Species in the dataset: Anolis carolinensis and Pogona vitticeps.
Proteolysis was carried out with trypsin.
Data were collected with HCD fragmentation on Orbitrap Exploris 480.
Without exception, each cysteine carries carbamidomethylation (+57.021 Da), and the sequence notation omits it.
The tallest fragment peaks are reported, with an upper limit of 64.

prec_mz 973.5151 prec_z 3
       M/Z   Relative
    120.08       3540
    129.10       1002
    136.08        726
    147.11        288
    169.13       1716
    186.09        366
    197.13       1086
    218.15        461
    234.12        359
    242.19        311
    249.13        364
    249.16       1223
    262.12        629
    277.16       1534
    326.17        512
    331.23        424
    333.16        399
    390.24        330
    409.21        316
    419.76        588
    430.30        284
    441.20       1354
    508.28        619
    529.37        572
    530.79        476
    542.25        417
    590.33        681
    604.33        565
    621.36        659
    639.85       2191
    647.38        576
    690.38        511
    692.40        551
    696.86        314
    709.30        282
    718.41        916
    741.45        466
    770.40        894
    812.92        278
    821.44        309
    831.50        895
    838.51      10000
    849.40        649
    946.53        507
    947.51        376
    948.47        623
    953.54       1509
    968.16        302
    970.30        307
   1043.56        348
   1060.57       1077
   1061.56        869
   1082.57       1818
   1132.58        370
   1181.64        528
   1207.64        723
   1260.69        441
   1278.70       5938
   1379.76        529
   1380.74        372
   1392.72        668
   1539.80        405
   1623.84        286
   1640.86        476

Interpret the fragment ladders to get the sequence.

The neutral mass of the precursor (m/z 973.5151, 3+) is 2917.523 Da.

y series, read from the C-terminus, beginning at water plus a proton (19.018):
y1 147.11: +128.09 = K
y2 218.15: +71.04 = A
y3 331.23: +113.08 = L/I
y4 430.30: +99.07 = V
y5 529.37: +99.07 = V
y7 741.45: +212.08 = a gap (could be D + P, in either order)
y8 838.51: +97.06 = P
y9 953.54: +115.03 = D
y10 1082.57: +129.03 = E
y11 1181.64: +99.07 = V
y13 1379.76: +198.12 = a gap (could be P + T, or V + V, in either order)
MH+ minus the last y ion: 1538.77 = an unassigned stretch

b ions read from the N-terminal end; the starting point is a proton (1.007):
b2 277.16: +276.15 = a gap (could be L/I + Y, in either order)
b3 390.24: +113.08 = L/I
b5 647.38: +257.14 = a gap (could be E + K, or R + T, in either order)
b6 718.41: +71.03 = A
b7 831.50: +113.09 = L/I
b8 946.53: +115.03 = D
b9 1060.57: +114.04 = N
b10 1207.64: +147.07 = F
b12 1392.72: +185.08 = a gap (could be A + N, or G + Q, in either order)
b13 1539.80: +147.08 = F
b14 1640.86: +101.06 = T

Joining the ladders at b 1640.86 and y 1181.64: 97.04 = P

Result: [gap 276.15]L[gap 257.14]ALDNF[gap 185.08]FTPVEDP[gap 212.08]VVLAK, incomplete where a mass is shown. L = Leu or Ile.

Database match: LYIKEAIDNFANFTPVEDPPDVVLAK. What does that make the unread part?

276.15: LY, 276.147 by calculation
257.14: KE, 257.138 by calculation
185.08: AN, 185.080 by calculation
212.08: PD, 212.080 by calculation
Peptide mass: 2917.511 Da (calculated).

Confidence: high
Matched peaks:
120.08: imm F
129.10: y1-H2O
136.08: imm Y
147.11: y1
169.13: internal-PV-CO
186.09: internal-AN
197.13: internal-PV
218.15: y2
234.12: internal-NF-CO
242.19: internal-IK
249.16: a2
262.12: internal-NF
277.16: b2
326.17: internal-PVE
331.23: y3
333.16: internal-NFA
390.24: b3
409.21: internal-PPDV
419.76: y8++
430.30: y4
441.20: internal-PVED
508.28: internal-PPDVV
529.37: y5
530.79: b9++
604.33: b10++
621.36: internal-PPDVVL
647.38: b5
690.38: y13++
696.86: b12++
718.41: b6
741.45: y7
770.40: b13++
831.50: b7
838.51: y8
946.53: b8
953.54: y9
1043.56: b9-NH3
1060.57: b9
1082.57: y10
1181.64: y11
1207.64: b10
1260.69: y12-H2O
1379.76: y13
1392.72: b12
1539.80: b13
1623.84: y15-NH3
1640.86: b14